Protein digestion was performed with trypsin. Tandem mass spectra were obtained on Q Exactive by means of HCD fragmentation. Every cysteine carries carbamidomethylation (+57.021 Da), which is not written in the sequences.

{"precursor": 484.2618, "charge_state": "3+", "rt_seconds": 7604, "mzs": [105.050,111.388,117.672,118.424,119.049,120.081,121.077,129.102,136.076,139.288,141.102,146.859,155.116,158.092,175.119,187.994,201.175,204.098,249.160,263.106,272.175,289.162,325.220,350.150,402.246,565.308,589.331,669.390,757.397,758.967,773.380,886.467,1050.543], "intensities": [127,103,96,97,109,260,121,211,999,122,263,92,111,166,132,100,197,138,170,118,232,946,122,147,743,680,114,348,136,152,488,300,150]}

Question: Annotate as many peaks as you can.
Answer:
175.119,y1+
289.162,y3+
402.246,y4+
565.308,y5+
325.220,b3+
773.380,b7+
886.467,b8+
158.092,y1-NH3+
120.081,immonium F
136.076,immonium Y

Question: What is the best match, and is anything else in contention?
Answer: KPVEGFDIYLGGR (secure, 99%)

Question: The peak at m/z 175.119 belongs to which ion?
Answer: m/z 175.119: y1+, the last residue (R), charge 1+.

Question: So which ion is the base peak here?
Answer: Peak at m/z 136.076, assigned immonium Y: the immonium ion of tyrosine.

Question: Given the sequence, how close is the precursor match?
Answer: From the calculated m/z, 484.2611, an error of +1.3 ppm follows.

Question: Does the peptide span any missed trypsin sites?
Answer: None.